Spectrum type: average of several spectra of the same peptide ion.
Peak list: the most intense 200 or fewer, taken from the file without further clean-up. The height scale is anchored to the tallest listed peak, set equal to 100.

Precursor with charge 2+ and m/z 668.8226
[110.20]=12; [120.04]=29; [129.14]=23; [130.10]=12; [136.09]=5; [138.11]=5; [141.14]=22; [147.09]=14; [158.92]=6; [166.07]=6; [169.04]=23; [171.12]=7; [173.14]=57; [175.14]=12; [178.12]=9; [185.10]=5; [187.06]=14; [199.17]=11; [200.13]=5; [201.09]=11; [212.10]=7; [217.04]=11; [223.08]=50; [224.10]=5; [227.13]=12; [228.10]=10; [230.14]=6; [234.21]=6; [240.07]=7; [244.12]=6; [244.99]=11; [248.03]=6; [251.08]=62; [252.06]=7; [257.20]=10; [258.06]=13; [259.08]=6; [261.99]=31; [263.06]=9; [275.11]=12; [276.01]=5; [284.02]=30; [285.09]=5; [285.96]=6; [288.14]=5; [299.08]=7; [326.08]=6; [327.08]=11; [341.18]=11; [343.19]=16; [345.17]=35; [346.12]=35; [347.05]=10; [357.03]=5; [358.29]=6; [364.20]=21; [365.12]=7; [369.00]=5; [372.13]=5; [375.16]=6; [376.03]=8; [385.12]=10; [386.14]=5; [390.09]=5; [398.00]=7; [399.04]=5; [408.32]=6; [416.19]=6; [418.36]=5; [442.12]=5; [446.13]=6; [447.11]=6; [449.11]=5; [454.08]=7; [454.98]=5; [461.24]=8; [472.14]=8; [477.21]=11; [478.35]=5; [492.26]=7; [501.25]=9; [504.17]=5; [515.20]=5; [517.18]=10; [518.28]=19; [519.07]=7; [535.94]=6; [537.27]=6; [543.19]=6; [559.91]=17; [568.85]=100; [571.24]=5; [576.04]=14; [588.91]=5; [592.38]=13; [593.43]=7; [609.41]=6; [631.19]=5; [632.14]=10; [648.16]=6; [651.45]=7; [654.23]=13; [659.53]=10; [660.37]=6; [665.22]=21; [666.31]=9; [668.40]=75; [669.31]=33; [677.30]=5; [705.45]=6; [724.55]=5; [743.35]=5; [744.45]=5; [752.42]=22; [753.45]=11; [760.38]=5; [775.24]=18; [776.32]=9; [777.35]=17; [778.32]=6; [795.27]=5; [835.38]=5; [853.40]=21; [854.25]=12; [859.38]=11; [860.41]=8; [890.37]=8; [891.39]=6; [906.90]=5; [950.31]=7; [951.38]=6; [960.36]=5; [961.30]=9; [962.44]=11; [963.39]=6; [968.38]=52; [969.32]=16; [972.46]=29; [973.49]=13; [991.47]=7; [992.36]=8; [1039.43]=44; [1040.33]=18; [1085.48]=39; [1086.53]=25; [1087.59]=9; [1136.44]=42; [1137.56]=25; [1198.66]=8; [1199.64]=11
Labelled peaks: 120.04 [imm(F)]; 147.09 [y1]; 173.14 [a2]; 201.09 [b2]; 257.20 [y2-18]; 258.06 [y2-17]; 275.11 [y2]; 341.18 [a4]; 461.24 [y4]; 518.28 [y5]; 568.85 [y11^2+]; 654.23 [b7-18]; 665.22 [y6]; 666.31 [y6 13C]; 752.42 [y7]; 753.45 [y7 13C]; 835.38 [y8-18]; 853.40 [y8]; 854.25 [y8 13C]; 968.38 [y9]; 969.32 [y9 13C]; 1039.43 [y10]; 1040.33 [y10 13C]; 1136.44 [y11]; 1137.56 [y11 13C]
Matches:
- SIPADTSFGGEQK - 0.99
Mods: none
Calculated monoisotopic mass: 1335.6307 Da
Matched intensity: 30%
Bond coverage: 10 of 12
Order not fixed by the main ion series: S1-I2, G10-E11

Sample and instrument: Taxon: Zea mays. Fragmentation mode: HCD. Expect fragment mass errors of up to 0.5 m/z.